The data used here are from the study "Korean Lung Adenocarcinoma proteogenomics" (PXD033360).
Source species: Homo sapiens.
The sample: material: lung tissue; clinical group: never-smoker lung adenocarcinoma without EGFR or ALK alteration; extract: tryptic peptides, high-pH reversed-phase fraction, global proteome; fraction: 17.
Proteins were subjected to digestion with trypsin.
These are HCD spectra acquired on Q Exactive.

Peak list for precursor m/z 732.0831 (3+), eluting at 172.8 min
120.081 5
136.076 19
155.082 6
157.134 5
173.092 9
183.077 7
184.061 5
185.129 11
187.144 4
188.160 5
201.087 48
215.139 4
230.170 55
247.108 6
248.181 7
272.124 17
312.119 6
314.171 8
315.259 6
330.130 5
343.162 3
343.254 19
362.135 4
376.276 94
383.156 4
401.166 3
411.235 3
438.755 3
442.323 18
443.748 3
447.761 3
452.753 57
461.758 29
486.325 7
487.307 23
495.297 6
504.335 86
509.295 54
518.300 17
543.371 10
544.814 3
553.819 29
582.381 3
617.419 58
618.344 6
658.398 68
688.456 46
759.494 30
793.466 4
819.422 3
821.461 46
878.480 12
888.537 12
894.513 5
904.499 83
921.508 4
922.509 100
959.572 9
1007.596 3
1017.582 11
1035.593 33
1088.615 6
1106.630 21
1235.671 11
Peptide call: [TMT6plex]-IVTDYTLAEAEAALQK[TMT6plex] [confident]
Modifications: a TMT 6/10/11-plex tag on the N-terminus and a TMT 6/10/11-plex tag on K16 | Chemical formula: C93[13C]8H166N20[15N]2O31 | Calculated mass: 2193.2298 Da | Mass error: -1.1 ppm | Matched intensity: 79% | Bonds covered: 15 of 15 | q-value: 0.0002 | Taxon: Homo sapiens | Residues whose order the peaks leave open: none
Interpreted peaks:
* 376.276 = y1+
* 504.335 = y2+
* 617.419 = y3+
* 688.456 = y4+
* 759.494 = y5+
* 888.537 = y6+
* 959.572 = y7+
* 1088.615 = y8+
* 544.814 = y8++
* 343.254 = b1+
* 442.323 = b2+
* 543.371 = b3+
* 658.398 = b4+
* 821.461 = b5+
* 922.509 = b6+
* 1035.593 = b7+
* 1106.630 = b8+
* 1235.671 = b9+
* 486.325 = y2-H2O+
* 487.307 = y2-NH3+
* 904.499 = b6-H2O+
* 1017.582 = b7-H2O+
* 315.259 = a1+
* 793.466 = a5+
* 894.513 = a6+
* 1007.596 = a7+
* 157.134 = internal-LA-CO
* 173.092 = internal-AE-CO
* 183.077 = internal-AE-H2O
* 185.129 = internal-LA
* 187.144 = internal-TL-CO
* 201.087 = internal-AE
* 215.139 = internal-TL
* 272.124 = internal-AEA
* 312.119 = internal-EAE-H2O
* 314.171 = internal-LAE
* 330.130 = internal-EAE
* 343.162 = internal-AEAA
* 401.166 = internal-AEAE
* 136.076 = immonium Y
* 230.170 = whole tag